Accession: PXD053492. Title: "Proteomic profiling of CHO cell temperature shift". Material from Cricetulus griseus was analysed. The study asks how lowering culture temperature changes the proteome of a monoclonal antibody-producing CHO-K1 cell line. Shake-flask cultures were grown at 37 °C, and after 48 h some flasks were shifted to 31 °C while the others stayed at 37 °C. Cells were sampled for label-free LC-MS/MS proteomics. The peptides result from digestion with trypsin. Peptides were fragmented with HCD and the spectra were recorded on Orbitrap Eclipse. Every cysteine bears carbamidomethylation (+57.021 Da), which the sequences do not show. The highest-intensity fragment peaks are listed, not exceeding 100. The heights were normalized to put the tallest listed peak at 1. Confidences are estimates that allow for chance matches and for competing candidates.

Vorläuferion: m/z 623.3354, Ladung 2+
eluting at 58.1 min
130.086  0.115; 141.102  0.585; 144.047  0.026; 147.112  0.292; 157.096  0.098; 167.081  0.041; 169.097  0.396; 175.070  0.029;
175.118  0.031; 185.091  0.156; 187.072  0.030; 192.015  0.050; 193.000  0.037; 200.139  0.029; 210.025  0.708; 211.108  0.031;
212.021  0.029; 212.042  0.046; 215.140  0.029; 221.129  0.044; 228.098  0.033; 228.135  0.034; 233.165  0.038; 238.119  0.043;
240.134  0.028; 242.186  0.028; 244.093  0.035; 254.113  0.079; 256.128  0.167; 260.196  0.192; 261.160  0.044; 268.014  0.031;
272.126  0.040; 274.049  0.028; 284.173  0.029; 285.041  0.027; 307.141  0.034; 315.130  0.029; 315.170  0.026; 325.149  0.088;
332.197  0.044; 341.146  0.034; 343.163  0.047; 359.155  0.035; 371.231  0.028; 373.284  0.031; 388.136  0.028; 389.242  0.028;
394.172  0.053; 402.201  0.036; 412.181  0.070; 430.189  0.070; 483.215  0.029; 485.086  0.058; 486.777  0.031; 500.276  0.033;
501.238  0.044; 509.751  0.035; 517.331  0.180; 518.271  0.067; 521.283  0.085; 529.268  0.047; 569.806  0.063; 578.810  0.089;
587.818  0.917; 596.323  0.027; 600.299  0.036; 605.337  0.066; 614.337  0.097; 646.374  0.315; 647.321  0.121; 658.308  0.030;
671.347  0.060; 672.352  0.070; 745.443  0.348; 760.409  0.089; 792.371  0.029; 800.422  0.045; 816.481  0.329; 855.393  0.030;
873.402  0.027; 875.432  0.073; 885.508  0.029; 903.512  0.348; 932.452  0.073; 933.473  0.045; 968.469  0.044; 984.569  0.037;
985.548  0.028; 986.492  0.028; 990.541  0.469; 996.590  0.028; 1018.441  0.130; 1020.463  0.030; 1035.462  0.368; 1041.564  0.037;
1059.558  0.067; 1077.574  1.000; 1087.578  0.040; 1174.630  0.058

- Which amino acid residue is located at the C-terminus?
  K, that is, lysine.

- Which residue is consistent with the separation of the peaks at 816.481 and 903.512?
  With a residue mass of 87.032, serine (S) matches the gap of 87.031.

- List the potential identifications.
  * APSSSAVEGSLLK	0.99

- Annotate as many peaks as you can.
  - 1077.57: y11
- 587.82: y12(2+)
- 141.10: a2
- 990.54: y10
- 169.10: b2
- 903.51: y9
- 745.44: y7
- 816.48: y8
- 646.37: y6
- 147.11: y1
- 260.20: y2
- 517.33: y5
- 256.13: b3
- 185.09: int(PS)
- 130.09: y1-17
- 157.10: int(PS-28)
- 614.34: precursor-18(2+)
- 578.81: y12-18(2+)
- 325.15: b4-18
- 254.11: int(PSS-18)
- 430.19: b5
- 412.18: b5-18
- 1059.56: y11-18
- 1174.63: y12
- 343.16: b4
- 968.47: b11-18
- 238.12: b3-18
- 167.08: int(PS-18)
- 272.13: int(PSS)
- 600.30: b7
- 359.16: int(PSSS)
- 228.14: a3
- 373.28: y3
- 187.07: int(EG)
- 175.07: int(SS)
- 885.51: y9-18
- 483.22: b6-18
- 242.19: y2-18
- 873.40: b10

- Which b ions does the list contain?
  b2, b3, b4, b5, b7 and b10.

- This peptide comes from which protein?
  Anillin (Anln, A0A9J7JNQ8), residues 271 to 283; it is shared, with other genes numbering 3.

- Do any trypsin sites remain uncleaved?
  Zero missed sites.